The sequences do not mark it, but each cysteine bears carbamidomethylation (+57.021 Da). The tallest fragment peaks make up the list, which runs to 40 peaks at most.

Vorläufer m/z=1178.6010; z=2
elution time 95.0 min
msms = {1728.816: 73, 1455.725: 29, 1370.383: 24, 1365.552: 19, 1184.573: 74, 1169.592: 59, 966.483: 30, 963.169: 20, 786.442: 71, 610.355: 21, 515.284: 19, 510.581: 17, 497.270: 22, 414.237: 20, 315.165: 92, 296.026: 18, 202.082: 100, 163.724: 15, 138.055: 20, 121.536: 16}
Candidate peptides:
- SNIVTIGTDSAICHTPVVAGTSR: 90%
Modifications: only the fixed ones | Calculated monoisotopic mass: 2355.1853 Da | Precursor mass error: +0.9 ppm | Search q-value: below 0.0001 | Source protein: Extracellular matrix organizing protein FRAS1 (FRAS1, Q86XX4) | Protein positions: 3288-3310 | Measured neutral mass: 2355.187 Da | Order not shown by the fragments: S1-N2, G7-T8, S10-I12, C13-R23
Labelled peaks: [(1184.57, "y11+"), (1455.73, "y14+"), (1728.82, "y17+"), (202.08, "b2+"), (315.17, "b3+"), (414.24, "b4+"), (515.28, "b5+"), (786.44, "b8+"), (497.27, "b5-H2O+"), (610.36, "b6-H2O+"), (1169.59, "p-H2O++")]

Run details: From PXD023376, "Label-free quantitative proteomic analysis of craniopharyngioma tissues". The sample was obtained from Homo sapiens. Label-free proteomic comparison of the two craniopharyngioma subtypes, adamantinomatous (ACP) and papillary (PCP), using frozen tumor tissue. Six ACP and six PCP tumors were each analysed by single-run LC-MS/MS to find subtype-associated protein changes. The sample: material: tumor tissue; clinical group: adamantinomatous craniopharyngioma. Digestion of the proteins employed trypsin. MS2 spectra: HCD, acquired on Q Exactive Plus.